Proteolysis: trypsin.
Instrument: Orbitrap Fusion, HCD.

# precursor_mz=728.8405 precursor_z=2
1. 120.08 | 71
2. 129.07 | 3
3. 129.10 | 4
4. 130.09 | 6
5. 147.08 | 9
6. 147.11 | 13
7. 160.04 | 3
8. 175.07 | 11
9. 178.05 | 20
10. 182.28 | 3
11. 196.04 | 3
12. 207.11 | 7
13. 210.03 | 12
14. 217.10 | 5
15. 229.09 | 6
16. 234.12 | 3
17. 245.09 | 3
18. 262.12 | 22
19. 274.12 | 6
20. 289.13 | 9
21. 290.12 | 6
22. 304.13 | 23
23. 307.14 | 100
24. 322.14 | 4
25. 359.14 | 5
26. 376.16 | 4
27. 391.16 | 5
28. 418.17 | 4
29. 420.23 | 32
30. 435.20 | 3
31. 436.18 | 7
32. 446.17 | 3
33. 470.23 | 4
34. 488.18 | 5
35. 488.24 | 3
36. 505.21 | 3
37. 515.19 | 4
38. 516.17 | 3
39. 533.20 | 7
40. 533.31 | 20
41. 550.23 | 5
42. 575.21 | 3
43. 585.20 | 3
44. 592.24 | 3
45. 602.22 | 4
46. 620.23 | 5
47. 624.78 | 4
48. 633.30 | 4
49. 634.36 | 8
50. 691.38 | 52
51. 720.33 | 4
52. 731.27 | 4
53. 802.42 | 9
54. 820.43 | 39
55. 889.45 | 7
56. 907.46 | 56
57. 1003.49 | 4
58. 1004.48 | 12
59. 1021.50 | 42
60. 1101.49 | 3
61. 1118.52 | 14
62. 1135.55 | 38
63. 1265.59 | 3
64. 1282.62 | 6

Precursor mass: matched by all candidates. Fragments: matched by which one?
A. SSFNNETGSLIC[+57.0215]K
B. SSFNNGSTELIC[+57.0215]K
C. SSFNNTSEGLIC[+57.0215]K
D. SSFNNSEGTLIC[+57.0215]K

D (SSFNNSEGTLIC[+57.0215]K). The matched b and y ions number 12 for A, 12 for B, 12 for C and 15 for D.

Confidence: 99%
Fragment assignments: 120.08: immonium F | 129.10: y1-H2O | 130.09: y1-NH3 | 147.08: a2 | 147.11: y1 | 175.07: b2 | 229.09: NN internal | 234.12: FN-CO internal | 262.12: FN internal | 274.12: IC[+57.0215] internal | 289.13: y2-H2O | 290.12: y2-NH3 | 304.13: b3-H2O | 307.14: y2 | 322.14: b3 | 376.16: FNN internal | 418.17: b4-H2O | 420.23: y3 | 436.18: b4 | 533.20: b5-NH3 | 533.31: y4 | 550.23: b5 | 620.23: b6-NH3 | 633.30: y11-NH3++ | 634.36: y5 | 691.38: y6 | 720.33: parent-NH3++ | 802.42: y7-H2O | 820.43: y7 | 889.45: y8-H2O | 907.46: y8 | 1003.49: y9-H2O | 1004.48: y9-NH3 | 1021.50: y9 | 1118.52: y10-NH3 | 1135.55: y10 | 1265.59: y11-NH3 | 1282.62: y11